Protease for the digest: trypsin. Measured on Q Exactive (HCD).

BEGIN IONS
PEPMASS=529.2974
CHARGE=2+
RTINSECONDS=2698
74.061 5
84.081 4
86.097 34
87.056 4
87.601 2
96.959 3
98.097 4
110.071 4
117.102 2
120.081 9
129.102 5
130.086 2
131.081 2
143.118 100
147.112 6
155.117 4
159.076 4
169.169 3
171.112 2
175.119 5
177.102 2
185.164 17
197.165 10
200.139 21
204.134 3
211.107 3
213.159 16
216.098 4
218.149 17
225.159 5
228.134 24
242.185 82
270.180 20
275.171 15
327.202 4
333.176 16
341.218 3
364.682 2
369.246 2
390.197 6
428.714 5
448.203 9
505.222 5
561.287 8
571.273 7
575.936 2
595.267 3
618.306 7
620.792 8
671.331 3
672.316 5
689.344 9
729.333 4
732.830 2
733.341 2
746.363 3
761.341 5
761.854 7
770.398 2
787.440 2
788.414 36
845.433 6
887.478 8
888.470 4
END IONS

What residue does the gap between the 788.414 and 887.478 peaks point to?
Gap: 99.064 | Match: valine (V) | Residue mass: 99.068

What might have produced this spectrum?
* [Carbamidomethyl]-LVVEIDNAK, probability 0.85
* another sequence or form, probability 0.15

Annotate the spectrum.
{"Imm-K-NH3": 84.081, "Imm-L/I": 86.097, "Imm-N": 87.056, "y1-H2O+": 129.102, "y1-NH3+": 130.086, "a1+": 143.118, "y1+": 147.112, "b1+": 171.112, "y2-H2O+": 200.139, "y2+": 218.149, "a2+": 242.185, "b2+": 270.180, "b3+": 369.246, "y6-H2O+": 671.331, "y6-NH3+": 672.316, "y6+": 689.344, "y7-H2O+": 770.398, "y7+": 788.414, "y8+": 887.478}

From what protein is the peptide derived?
Keratin, type I cuticular Ha5 (KRT35, Q92764), residues 168 to 176.

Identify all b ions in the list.
b1, b2 and b3.

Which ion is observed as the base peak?
The ion observed at m/z 143.118 is a1+. It represents the first residue (L), charge 1+, minus CO.